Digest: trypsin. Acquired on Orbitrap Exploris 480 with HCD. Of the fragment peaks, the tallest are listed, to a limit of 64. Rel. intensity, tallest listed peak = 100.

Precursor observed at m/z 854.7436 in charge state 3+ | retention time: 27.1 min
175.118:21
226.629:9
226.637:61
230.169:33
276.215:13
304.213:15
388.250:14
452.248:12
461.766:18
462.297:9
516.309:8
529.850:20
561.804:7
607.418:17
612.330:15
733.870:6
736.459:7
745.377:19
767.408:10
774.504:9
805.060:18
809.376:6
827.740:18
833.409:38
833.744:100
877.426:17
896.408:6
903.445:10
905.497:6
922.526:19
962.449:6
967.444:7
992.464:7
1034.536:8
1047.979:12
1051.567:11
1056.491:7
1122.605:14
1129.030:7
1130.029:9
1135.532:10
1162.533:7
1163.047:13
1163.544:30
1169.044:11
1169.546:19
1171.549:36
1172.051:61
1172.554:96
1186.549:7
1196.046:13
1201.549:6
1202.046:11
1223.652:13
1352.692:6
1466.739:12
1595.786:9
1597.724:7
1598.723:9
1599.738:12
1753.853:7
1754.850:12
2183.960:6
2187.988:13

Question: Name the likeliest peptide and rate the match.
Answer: (tmtpro)-M(ox)QNDSAENETAEGEEK(tmtpro)R (high, 99%)

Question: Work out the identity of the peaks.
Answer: y1 (175.118); y2 (607.418); y2++ (304.213); y3 (736.459); y5 (922.526); y5++ (461.766); y6 (1051.567); y7 (1122.605); y7++ (561.804); y8 (1223.652); y8++ (612.330); y9 (1352.692); y10 (1466.739); y10++ (733.870); y11 (1595.786); y13 (1753.853); y13++ (877.426); b1 (452.248); b4 (809.376); b5 (896.408); b6 (967.444); y5-NH3 (905.497); y6-NH3 (1034.536); b2-CH4SO (516.309); b4-CH4SO (745.377); b6-CH4SO (903.445); parent-CH4SO+++ (833.409); parent-CH4SO+++ M+1 (833.744); y13 M+1 (1754.850)

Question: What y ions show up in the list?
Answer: y1, y2, y3, y5, y6, y7, y8, y9, y10, y11 and y13.

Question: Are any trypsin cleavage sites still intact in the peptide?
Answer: No cut occurred after K16, so the count is 1.